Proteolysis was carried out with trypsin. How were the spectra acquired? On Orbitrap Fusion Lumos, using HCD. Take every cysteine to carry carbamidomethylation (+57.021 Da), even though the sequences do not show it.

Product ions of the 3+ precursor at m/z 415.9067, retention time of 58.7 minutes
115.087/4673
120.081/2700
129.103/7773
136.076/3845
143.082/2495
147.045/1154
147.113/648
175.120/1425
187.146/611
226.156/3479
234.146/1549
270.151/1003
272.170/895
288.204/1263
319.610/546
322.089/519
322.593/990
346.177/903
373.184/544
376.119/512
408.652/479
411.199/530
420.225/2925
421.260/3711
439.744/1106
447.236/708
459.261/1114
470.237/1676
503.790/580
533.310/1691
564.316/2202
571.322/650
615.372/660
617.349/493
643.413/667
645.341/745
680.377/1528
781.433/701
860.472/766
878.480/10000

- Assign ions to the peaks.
  115.087 is a(2), 120.081 is imm(F), 129.103 is y(1)-H2O, 143.082 is b(2), 147.113 is y(1), 226.156 is internal-PK, 234.146 is y(2), 346.177 is internal-PTF, 420.225 is y(3), 439.744 is y(7)^2, 459.261 is internal-PTFL, 503.790 is y(8)^2, 533.310 is y(4), 571.322 is internal-PKPTF, 645.341 is internal-PTFLW, 680.377 is y(5), 781.433 is y(6), 860.472 is y(7)-H2O, 878.480 is y(7)

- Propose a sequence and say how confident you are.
  AAPKPTFLWSK (confident)

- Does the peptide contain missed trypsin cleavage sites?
  Missed cleavages: none.

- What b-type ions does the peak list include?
  b2.